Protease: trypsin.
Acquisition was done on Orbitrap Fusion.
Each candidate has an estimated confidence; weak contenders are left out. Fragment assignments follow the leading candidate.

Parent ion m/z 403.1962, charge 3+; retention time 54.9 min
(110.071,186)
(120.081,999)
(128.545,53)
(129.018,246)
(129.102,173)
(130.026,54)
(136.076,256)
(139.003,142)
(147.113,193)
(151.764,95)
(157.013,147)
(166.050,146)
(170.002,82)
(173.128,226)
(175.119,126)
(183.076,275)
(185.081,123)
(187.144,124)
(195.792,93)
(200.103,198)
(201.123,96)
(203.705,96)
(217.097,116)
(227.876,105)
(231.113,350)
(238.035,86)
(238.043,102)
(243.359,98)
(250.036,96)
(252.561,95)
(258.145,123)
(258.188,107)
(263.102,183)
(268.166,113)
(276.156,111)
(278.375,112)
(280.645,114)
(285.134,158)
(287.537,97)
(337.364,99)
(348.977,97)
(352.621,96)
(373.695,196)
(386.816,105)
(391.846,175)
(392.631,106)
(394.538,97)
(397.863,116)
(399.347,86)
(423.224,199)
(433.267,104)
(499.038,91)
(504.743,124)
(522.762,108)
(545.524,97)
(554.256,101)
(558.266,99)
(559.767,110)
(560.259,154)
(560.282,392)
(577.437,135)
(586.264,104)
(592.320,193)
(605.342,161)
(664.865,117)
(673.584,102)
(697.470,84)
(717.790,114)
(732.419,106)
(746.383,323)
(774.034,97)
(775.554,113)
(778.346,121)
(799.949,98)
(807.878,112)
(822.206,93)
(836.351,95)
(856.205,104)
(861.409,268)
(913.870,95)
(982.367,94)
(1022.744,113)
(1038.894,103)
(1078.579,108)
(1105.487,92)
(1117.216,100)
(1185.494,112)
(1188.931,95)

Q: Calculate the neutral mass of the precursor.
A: It comes to 1206.567 Da, via (m/z − 1.00728) × 3.

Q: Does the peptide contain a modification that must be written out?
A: Nope.

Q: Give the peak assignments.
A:
* 110.071 = imm. H
* 120.081 = imm. F
* 129.102 = y1-H2O
* 147.113 = y1
* 183.076 = b2-NH3
* 200.103 = b2
* 258.145 = y2-H2O
* 276.156 = y2
* 280.645 = y4++
* 373.695 = y6++
* 423.224 = y3
* 504.743 = y8++
* 559.767 = y9-H2O++
* 560.259 = y9-NH3++
* 560.282 = y4
* 746.383 = y6
* 861.409 = y7

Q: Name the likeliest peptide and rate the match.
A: AQFDSVHFEK (firm)

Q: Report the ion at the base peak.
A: m/z 120.081 corresponds to imm. F, i.e. the immonium ion of phenylalanine.